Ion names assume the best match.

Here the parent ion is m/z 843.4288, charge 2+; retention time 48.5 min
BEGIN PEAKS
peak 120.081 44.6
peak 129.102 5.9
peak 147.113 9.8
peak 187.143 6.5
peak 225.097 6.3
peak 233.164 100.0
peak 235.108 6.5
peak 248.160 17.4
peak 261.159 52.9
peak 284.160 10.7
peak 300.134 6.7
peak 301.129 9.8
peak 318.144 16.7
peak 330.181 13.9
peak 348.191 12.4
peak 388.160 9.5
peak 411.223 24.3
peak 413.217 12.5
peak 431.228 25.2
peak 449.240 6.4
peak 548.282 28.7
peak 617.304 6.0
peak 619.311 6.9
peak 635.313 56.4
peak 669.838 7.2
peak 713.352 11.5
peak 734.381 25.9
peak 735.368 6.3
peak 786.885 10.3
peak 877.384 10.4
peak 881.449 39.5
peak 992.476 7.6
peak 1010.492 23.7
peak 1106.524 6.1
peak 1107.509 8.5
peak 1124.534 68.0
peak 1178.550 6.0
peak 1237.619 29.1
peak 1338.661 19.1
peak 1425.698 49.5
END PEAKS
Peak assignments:
* 147.11 = y1
* 248.16 = y2
* 411.22 = y3
* 548.28 = y4
* 635.31 = y5
* 734.38 = y6
* 881.45 = y7
* 1010.49 = y8
* 1124.53 = y9
* 1237.62 = y10
* 619.31 = y10++
* 1338.66 = y11
* 669.84 = y11++
* 1425.70 = y12
* 713.35 = y12++
* 786.89 = y13++
* 261.16 = b2
* 348.19 = b3
* 449.24 = b4
* 129.10 = y1-H2O
* 617.30 = y5-H2O
* 992.48 = y8-H2O
* 1106.52 = y9-H2O
* 1107.51 = y9-NH3
* 330.18 = b3-H2O
* 431.23 = b4-H2O
* 233.16 = a2
* 225.10 = int(SH)
* 235.11 = int(FS)
* 301.13 = int(HY)
* 388.16 = int(SHY)
* 120.08 = imm. F
Sequences that fit:
1. IFSTLNEFVSHYTK 99%
Modified residues: none | Chemical formula: C79H116N18O23 | Calculated mass: 1684.8461 Da | Precursor error: -1.8 ppm | Explained intensity: 91% | Cleavages seen: 13 of 13 | Observed mass: 1684.843 Da

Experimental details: Conditions of this sample: run type: standard. Fragmentation method: HCD. These are synthetic peptides, not a digest.